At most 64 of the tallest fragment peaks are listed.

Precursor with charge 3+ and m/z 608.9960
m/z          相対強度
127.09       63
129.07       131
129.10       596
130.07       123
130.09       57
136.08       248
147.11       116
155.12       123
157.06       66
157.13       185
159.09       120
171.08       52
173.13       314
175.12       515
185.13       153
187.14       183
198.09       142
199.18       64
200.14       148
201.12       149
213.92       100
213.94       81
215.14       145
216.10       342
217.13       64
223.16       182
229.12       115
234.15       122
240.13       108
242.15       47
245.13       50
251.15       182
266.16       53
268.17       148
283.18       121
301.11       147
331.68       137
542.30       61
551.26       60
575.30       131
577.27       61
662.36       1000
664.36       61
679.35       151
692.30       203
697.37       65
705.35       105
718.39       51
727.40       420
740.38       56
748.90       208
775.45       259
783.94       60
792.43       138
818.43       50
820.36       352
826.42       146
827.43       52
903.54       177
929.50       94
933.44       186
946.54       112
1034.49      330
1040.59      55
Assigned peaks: 175.12 [y1 +R]; 662.36 [y5]; 331.68 [y5 2+]; 775.45 [y6 +I]; 542.30 [y8 2+ +HK[+43.0058]]; 748.90 [y12 2+]; 129.07 [b2 +AG]; 216.10 [b3 +S]; 198.09 [b3-H2O]; 301.11 [int GQD]
ID: AGSLGQDLHK[+43.0058]IPFKDR, probability 0.80
Neutral mass: 1823.966 Da

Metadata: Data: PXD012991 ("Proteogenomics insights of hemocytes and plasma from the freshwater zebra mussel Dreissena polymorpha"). The sample material stems from Dreissena polymorpha. For digestion, trypsin was used. Instrument of acquisition: Q Exactive.